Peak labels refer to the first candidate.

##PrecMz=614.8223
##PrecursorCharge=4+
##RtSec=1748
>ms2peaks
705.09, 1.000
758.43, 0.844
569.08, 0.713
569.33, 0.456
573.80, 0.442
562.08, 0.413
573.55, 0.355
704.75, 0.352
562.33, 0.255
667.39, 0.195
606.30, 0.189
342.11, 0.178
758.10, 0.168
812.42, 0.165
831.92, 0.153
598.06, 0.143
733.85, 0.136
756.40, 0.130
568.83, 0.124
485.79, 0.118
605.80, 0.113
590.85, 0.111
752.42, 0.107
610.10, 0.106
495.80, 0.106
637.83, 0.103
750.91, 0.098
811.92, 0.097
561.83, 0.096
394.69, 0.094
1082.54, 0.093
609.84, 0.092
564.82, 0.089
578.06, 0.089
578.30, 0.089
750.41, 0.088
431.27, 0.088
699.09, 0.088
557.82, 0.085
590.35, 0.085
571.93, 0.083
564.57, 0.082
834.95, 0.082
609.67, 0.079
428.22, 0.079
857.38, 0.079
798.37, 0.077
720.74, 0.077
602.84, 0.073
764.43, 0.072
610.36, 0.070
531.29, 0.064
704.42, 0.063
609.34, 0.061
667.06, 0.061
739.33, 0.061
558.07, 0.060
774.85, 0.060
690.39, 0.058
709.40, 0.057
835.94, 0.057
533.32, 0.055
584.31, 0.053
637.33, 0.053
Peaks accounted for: 431.27 -> y7^2, 495.80 -> y8^2, 709.40 -> y13^2, 834.95 -> y15^2, 394.69 -> b6^2, 733.85 -> b13^2, 798.37 -> b14^2
Rank 1: SIRC[Carbamidomethyl]RDNHGAVAEEALRRAKF
Conf.: tentative
Next best: none close
Observed mass: 2455.260 Da

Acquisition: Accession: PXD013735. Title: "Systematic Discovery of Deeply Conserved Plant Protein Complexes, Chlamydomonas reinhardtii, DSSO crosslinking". Material from Chlamydomonas reinhardtii was analysed. Proteolysis was carried out with chymotrypsin. Peptides were fragmented with CID and the spectra were recorded on Orbitrap Fusion Lumos.